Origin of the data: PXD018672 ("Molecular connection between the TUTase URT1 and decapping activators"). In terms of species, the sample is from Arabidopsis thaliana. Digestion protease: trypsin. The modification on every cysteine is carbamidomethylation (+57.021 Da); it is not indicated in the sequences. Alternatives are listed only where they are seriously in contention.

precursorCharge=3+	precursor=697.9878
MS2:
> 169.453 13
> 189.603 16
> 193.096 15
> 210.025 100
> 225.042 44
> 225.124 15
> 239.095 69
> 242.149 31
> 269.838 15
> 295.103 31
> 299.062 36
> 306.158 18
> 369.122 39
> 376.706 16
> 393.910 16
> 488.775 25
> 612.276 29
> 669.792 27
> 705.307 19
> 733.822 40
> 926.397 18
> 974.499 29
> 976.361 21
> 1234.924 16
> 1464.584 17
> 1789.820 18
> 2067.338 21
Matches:
  LQQQQGADGSGSTNEREMR [90%]
Mods: none; Molecular formula: C80H134N30O34S; Calculated mass: 2090.9399 Da; Explained intensity: 24%; Bonds covered: 6 of 18; Residues the ladder does not order: L1-Q2, G9-E17, M18-R19
Annotation: 733.822 (y14 2+) | 242.149 (b2) | 612.276 (y11 2+) | 669.792 (y12 2+) | 705.307 (y13 2+) | 306.158 (y2) | 225.124 (b2-NH3)